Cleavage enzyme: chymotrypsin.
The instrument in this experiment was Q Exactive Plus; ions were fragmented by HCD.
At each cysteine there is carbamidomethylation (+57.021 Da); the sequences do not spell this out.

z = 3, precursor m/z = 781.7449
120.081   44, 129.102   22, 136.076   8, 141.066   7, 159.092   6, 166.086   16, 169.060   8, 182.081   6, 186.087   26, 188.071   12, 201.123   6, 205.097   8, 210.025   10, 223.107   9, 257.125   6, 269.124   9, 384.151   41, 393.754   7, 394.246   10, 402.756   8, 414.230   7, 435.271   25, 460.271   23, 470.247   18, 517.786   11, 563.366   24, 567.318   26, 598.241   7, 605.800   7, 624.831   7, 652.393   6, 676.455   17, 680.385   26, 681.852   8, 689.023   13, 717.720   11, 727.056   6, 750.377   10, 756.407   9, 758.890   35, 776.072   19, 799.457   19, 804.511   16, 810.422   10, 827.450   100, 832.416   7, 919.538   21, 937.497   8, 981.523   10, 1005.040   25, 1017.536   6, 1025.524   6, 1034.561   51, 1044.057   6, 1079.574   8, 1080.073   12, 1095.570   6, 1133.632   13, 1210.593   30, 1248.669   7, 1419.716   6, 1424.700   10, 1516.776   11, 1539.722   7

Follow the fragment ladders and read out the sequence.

The uncharged mass of the precursor at m/z 781.7449 (3+) is 2342.213 Da.

The y series goes from the C-terminus, and its starting value is water plus a proton (19.018):
y1 166.086: +147.068 = F
y3 435.271: +269.185 = possibly L/I + R (order not shown)
y4 563.366: +128.095 = K
y5 676.455: +113.089 = L/I
y6 804.511: +128.056 = Q
y7 919.538: +115.027 = D
y8 1034.561: +115.023 = D
y9 1133.632: +99.071 = V
y10 1248.669: +115.037 = D
y12 1419.716: +171.047 = possibly G + N (order not shown)
y13 1516.776: +97.060 = P
Last y -> MH+ (whole peptide): 826.44 = a gap (residues unknown)

b fragments, read from the N-terminus, starting with one proton (1.007):
b2 186.087: +185.080 = possibly A + N, or G + Q (order not shown)
b3 257.125: +71.038 = A
b5 470.247: +213.122 = possibly G + R, or N + V (order not shown)
b7 680.385: +210.138 = possibly L/I + P (order not shown)
b8 827.450: +147.065 = F
b10 981.523: +154.073 = possibly G + P (order not shown)
b11 1095.570: +114.047 = N
b12 1210.593: +115.023 = D
b14 1424.700: +214.107 = possibly D + V (order not shown)
b15 1539.722: +115.022 = D

b 981.523 plus y 1419.716 differs from the neutral mass plus two protons by 57.01 = G

Together the steps give (185.080 Da)A(213.122 Da)(210.138 Da)FPGNDVDDQLK(269.185 Da)F, with each open stretch written as its mass. I and L are not distinguished.

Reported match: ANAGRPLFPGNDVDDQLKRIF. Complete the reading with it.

185.080 Da is AN, whose residues add up to 185.080.
213.122 Da is GR, whose residues add up to 213.123.
210.138 Da is PL, whose residues add up to 210.137.
269.185 Da is RI, whose residues add up to 269.185.
Its calculated mass is 2342.213 Da, and the precursor gives 2342.213.

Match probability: 99%
Ion assignments: 166.09: y1, 435.27: y3, 563.37: y4, 676.46: y5, 804.51: y6, 402.76: y6^2, 919.54: y7, 460.27: y7^2, 1034.56: y8, 517.79: y8^2, 1133.63: y9, 567.32: y9^2, 1248.67: y10, 624.83: y10^2, 681.85: y11^2, 1419.72: y12, 1516.78: y13, 758.89: y13^2, 832.42: y14^2, 937.50: y16^2, 1044.06: y18^2, 1079.57: y19^2, 186.09: b2, 257.13: b3, 470.25: b5, 680.39: b7, 827.45: b8, 414.23: b8^2, 981.52: b10, 1095.57: b11, 1210.59: b12, 605.80: b12^2, 1424.70: b14, 1539.72: b15, 394.25: y6-NH3^2, 1017.54: y8-NH3, 750.38: y13-NH3^2, 169.06: b2-NH3, 810.42: b8-NH3, 652.39: a7, 799.46: a8, 776.07: parent-NH3^3, 269.12: int PGN, 384.15: int PGND, 120.08: imm. F, 1080.07: y19^2 isotope